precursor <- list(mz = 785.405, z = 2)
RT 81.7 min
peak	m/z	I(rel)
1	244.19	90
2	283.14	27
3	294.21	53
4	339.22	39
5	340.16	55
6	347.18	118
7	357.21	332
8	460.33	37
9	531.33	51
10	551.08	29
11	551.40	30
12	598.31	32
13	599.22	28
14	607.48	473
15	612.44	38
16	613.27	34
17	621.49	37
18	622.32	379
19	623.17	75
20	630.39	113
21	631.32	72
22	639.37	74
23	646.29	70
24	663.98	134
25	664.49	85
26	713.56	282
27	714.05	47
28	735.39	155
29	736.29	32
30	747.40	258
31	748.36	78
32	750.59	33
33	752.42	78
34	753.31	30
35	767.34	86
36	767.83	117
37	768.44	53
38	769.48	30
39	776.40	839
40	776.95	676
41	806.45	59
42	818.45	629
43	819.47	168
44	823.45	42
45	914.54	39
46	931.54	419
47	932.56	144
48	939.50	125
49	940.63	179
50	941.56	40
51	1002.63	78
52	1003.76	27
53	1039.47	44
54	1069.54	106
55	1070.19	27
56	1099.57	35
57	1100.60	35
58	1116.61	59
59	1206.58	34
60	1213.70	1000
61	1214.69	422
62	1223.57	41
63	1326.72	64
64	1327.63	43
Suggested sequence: QDLPNALATDAIAEK
How sure: 99%
Competing matches: -
Formula: C67H112N18O25
Monoisotopic mass: 1568.8046 Da
Protein match: Uncharacterized protein (AB1Y20_011539, A0AB34IK26)
Organism: Prymnesium parvum
Ions assigned: 244.19 -> b2, 339.22 -> b3-H2O, 340.16 -> b3-NH3, 347.18 -> y3, 357.21 -> b3, 460.33 -> y4, 531.33 -> y5, 551.40 -> b5-NH3, 607.48 -> y12^2, 622.32 -> b6-NH3, 623.17 -> b6-NH3 isotope, 639.37 -> b6, 646.29 -> y6, 663.98 -> y13^2, 735.39 -> b7-NH3, 736.29 -> b7-NH3 isotope, 747.40 -> y7, 748.36 -> y7 isotope, 752.42 -> b7, 753.31 -> b7 isotope, 776.40 -> precursor-H2O^2, 806.45 -> b8-NH3, 818.45 -> y8, 819.47 -> y8 isotope, 823.45 -> b8, 914.54 -> y9-NH3, 931.54 -> y9, 932.56 -> y9 isotope, 1002.63 -> y10, 1003.76 -> y10 isotope, 1039.47 -> b10, 1099.57 -> y11-NH3, 1116.61 -> y11, 1206.58 -> b12-NH3, 1213.70 -> y12, 1214.69 -> y12 isotope, 1223.57 -> b12, 1326.72 -> y13, 1327.63 -> y13 isotope

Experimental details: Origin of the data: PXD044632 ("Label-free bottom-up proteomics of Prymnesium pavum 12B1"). Derived from Prymnesium parvum. The proteins underwent trypsin digestion. The fragmentation method was CID, and the measurements were made on Orbitrap Fusion. The fragment scans are low resolution (about ±0.5 m/z).